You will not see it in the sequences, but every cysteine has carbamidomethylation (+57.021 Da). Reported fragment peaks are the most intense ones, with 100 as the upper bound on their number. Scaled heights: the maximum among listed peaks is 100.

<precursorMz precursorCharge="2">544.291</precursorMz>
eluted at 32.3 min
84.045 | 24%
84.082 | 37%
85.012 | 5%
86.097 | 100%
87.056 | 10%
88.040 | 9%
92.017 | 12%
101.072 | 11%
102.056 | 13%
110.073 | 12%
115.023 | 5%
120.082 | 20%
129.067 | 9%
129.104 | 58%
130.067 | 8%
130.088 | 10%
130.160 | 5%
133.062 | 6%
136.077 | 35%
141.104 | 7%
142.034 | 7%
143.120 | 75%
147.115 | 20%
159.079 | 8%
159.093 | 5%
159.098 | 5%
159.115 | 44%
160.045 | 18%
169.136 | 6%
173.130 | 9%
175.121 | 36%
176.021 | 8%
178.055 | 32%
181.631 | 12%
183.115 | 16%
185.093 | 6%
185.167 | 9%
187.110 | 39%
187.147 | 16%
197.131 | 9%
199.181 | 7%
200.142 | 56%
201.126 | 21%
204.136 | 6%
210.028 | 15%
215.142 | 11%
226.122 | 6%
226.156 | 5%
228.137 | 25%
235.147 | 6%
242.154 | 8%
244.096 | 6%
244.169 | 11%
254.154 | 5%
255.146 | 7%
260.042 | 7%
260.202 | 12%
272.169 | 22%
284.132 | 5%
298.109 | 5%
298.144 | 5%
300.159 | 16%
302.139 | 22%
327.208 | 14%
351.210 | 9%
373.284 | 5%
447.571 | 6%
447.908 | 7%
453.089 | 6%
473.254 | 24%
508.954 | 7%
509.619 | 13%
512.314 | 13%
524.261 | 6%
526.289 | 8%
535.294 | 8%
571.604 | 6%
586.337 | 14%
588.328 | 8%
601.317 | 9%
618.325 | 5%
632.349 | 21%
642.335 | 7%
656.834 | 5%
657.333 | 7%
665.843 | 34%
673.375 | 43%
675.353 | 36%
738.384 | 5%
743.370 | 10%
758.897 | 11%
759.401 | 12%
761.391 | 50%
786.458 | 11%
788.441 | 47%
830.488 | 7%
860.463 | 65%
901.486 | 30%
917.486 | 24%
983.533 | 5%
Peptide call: SVDISLGGSPR, probability 0.99
From protein: Pleckstrin homology domain-containing family A member 7 (Plekha7, Q3UIL6)
Position in protein: 601-611
Species: Mus musculus
Order not fixed by the main ion series: S1-V2, G7-P10
Fragment assignments:
  86.097 imm(L/I)
  88.040 imm(D)
  159.115 a(2)
  175.121 y(1)
  187.110 b(2)
  228.137 int. LGG
  255.146 y(2)-NH3
  284.132 b(3)-H2O
  302.139 b(3)
  473.254 y(5)
  535.294 parent-H2O++
  586.337 y(6)
  673.375 y(7)
  786.458 y(8)
  901.486 y(9)
  983.533 y(10)-NH3

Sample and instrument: Derived from Mus musculus. The sample: material: keratinocytes; genotype: Cre-inducible TurboID-MAP3K1 transgenic. The digestion used trypsin. Instrument: Orbitrap Eclipse, HCD.